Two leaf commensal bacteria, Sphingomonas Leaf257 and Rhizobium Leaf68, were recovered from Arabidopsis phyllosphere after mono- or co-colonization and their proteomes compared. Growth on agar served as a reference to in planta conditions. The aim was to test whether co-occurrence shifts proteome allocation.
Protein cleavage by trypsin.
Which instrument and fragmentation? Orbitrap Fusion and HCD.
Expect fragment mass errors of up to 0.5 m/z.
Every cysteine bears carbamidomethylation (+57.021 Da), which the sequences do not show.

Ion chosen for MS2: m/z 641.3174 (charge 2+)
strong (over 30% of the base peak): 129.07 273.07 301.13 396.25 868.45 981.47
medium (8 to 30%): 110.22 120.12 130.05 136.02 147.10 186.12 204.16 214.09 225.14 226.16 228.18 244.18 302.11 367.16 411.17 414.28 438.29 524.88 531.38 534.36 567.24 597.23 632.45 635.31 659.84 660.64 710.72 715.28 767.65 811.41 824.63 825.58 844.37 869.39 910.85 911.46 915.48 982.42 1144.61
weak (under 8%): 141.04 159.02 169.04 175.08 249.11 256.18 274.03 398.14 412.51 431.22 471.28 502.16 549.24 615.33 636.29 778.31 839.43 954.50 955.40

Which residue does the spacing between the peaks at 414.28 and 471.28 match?
The spacing of 57.00 matches glycine (G), whose residue mass is 57.02.

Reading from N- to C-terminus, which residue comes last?
Lysine (K).

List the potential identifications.
HYLGPFEAYGK - 99%

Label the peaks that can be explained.
b2 301.13
a2 273.07
y9 981.47
b3-H2O 396.25
y8 868.45
y1-H2O 129.07
y4 438.29
y3 367.16
y2 204.16
y9 13C 982.42
Y immonium 136.02
y2-H2O 186.12
precursor-H2O++ 632.45
b7 844.37
b8 915.48
y7 811.41
y8 13C 869.39
y10 1144.61
F immonium 120.12
y1 147.10
b3 414.28
b6 715.28
y5 567.24
b4 471.28
y5-H2O 549.24

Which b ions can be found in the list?
b2, b3, b4, b6, b7 and b8.